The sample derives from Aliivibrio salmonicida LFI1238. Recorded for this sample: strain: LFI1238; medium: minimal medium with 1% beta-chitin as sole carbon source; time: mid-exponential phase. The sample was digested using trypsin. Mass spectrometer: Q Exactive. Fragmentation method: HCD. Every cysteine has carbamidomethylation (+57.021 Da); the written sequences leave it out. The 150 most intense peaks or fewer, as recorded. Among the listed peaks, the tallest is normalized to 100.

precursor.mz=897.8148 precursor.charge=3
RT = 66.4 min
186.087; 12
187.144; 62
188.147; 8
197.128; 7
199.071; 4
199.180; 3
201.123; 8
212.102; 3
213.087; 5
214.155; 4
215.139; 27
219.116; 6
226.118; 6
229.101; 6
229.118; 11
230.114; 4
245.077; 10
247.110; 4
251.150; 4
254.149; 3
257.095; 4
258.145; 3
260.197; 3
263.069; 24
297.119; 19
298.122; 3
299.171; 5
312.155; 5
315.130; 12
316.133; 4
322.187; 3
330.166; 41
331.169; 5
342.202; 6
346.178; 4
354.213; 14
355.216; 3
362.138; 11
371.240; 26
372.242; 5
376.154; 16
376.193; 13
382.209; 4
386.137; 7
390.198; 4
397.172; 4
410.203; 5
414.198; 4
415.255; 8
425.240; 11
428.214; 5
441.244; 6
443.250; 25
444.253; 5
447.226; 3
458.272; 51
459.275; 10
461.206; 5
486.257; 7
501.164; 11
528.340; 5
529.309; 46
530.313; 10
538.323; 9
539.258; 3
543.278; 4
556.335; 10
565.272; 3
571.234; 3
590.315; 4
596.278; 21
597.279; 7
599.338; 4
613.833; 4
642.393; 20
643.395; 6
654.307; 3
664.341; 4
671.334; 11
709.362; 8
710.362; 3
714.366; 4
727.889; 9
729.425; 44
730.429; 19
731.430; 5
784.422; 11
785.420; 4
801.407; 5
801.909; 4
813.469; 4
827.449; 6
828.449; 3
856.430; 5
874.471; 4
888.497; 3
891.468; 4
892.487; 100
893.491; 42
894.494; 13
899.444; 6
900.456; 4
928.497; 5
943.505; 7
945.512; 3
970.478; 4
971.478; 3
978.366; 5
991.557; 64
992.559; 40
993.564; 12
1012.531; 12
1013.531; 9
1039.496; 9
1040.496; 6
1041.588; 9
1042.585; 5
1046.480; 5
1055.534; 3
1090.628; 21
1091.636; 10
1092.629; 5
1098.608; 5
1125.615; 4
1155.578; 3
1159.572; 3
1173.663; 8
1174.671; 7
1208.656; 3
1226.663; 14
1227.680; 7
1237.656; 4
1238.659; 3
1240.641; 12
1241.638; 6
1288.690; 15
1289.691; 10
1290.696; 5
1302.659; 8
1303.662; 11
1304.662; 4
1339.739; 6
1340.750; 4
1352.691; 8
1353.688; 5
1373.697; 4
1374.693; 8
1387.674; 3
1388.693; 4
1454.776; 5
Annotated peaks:
186.087 → int(GQ)
187.144 → a2
188.147 → a2 M+1
197.128 → b2-H2O
201.123 → int(SL)
215.139 → b2
219.116 → int(M[Oxidation]V-CO)
229.118 → int(ID)
245.077 → int(ED)
247.110 → int(M[Oxidation]V)
258.145 → int(KE)
263.069 → int(DM[Oxidation])
299.171 → int(LGQ)
312.155 → b3-H2O
330.166 → b3
331.169 → b3 M+1
342.202 → int(IDL)
346.178 → int(M[Oxidation]VV)
354.213 → y3-NH3
355.216 → y3-NH3 M+1
362.138 → int(DM[Oxidation]V)
371.240 → y3
372.242 → y3 M+1
376.154 → int(IDM[Oxidation])
414.198 → int(DLGQ)
415.255 → a4
425.240 → b4-H2O
441.244 → y4-NH3
443.250 → b4
444.253 → b4 M+1
458.272 → y4
459.275 → y4 M+1
461.206 → int(DM[Oxidation]VV)
486.257 → int(IKED)
528.340 → a5
529.309 → y5
530.313 → y5 M+1
538.323 → b5-H2O
556.335 → b5
613.833 → b11++
642.393 → y6
643.395 → y6 M+1
727.889 → b13++
729.425 → y7
730.429 → y7 M+1
731.430 → y7 M+2
801.407 → b14++
801.909 → b14++ M+1
813.469 → b7
874.471 → y8-H2O
891.468 → b16-H2O++
892.487 → y8
893.491 → y8 M+1
894.494 → y8 M+2
928.497 → b8
991.557 → y9
992.559 → y9 M+1
993.564 → y9 M+2
1041.588 → b9
1042.585 → b9 M+1
1090.628 → y10
1091.636 → y10 M+1
1098.608 → b10
1173.663 → y11-CH4SO
1174.671 → y11-CH4SO M+1
1208.656 → b11-H2O
1226.663 → b11
1237.656 → y11
1238.659 → y11 M+1
1288.690 → y12-CH4SO
1289.691 → y12-CH4SO M+1
1290.696 → y12-CH4SO M+2
1339.739 → b12
1340.750 → b12 M+1
1352.691 → y12
1353.688 → y12 M+1
1454.776 → b13
Ranking:
  TIDLIKEDLGQIDM[Oxidation]VVYSLASPVR (99%)
Formula: C119H199N29O39S
Share of listed intensity explained: 72%
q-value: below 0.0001
Source protein: Enoyl-[acyl-carrier-protein] reductase [NADH] (fabV, B6EHQ2)
Residues: 121-144
Organism: Aliivibrio salmonicida
Measured neutral mass: 2690.423 Da
Order not shown by the fragments: T1-I2, K6-E7, P22-R24